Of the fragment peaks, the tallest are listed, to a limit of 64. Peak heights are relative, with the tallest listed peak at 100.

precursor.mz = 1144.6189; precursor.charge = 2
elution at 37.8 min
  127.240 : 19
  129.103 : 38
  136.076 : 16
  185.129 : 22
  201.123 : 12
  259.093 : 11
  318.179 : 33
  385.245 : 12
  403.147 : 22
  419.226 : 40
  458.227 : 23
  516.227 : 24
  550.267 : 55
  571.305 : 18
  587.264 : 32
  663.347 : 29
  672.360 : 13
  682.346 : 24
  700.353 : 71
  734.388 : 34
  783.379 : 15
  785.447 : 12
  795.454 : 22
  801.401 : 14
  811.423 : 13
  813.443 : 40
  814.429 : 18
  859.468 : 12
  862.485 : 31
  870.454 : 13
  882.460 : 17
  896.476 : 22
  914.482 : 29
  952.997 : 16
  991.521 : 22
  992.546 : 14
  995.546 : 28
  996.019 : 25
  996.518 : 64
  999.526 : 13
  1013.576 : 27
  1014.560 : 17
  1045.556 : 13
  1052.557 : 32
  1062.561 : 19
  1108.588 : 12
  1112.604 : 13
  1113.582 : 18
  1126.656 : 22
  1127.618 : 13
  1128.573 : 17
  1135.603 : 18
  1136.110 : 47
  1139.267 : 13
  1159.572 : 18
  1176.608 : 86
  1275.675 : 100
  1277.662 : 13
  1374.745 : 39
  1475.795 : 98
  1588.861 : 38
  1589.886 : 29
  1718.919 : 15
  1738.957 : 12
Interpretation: LALSGEEITVVNAEKAIMTGNK, probability 0.99
Modifications: none
Calculated mass: 2287.2093 Da
Intensity explained: 68%
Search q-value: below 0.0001
Protein's organism: Methanococcus maripaludis
Stretches of unproven order: L1-A2, G5-E6, G20-K22
Fragment annotation:
* 129.103 = y(1)-18
* 185.129 = b(2)
* 201.123 = int. LS
* 259.093 = int. EE
* 318.179 = y(3)
* 385.245 = b(4)
* 403.147 = int. SGEE
* 419.226 = y(4)
* 550.267 = y(5)
* 571.305 = b(6)
* 663.347 = y(6)
* 672.360 = a(7)
* 682.346 = b(7)-18
* 700.353 = b(7)
* 734.388 = y(7)
* 785.447 = a(8)
* 813.443 = b(8)
* 859.468 = y(16)^2
* 862.485 = y(8)
* 896.476 = b(9)-18
* 914.482 = b(9)
* 991.521 = y(9)
* 995.546 = b(10)-18
* 996.019 = y(19)^2
* 1052.557 = y(20)^2
* 1062.561 = y(10)
* 1135.603 = parent-18^2
* 1136.110 = parent-17^2
* 1159.572 = y(11)-17
* 1176.608 = y(11)
* 1275.675 = y(12)
* 1374.745 = y(13)
* 1475.795 = y(14)
* 1588.861 = y(15)
* 1738.957 = b(17)

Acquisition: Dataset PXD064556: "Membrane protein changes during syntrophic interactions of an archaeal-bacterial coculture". Species listed for the study: Nitratidesulfovibrio vulgaris str. Hildenborough and Methanococcus maripaludis S2. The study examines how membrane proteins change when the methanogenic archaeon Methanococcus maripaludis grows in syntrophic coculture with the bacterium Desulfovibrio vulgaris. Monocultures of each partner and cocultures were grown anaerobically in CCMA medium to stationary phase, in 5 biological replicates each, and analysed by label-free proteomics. Sample details: treatment: monoculture; material: whole cells; medium: CCMA medium, anaerobic, 37 °C; time: stationary phase. Protein cleavage by trypsin. Instrument: Orbitrap Exploris 480; fragmentation: HCD.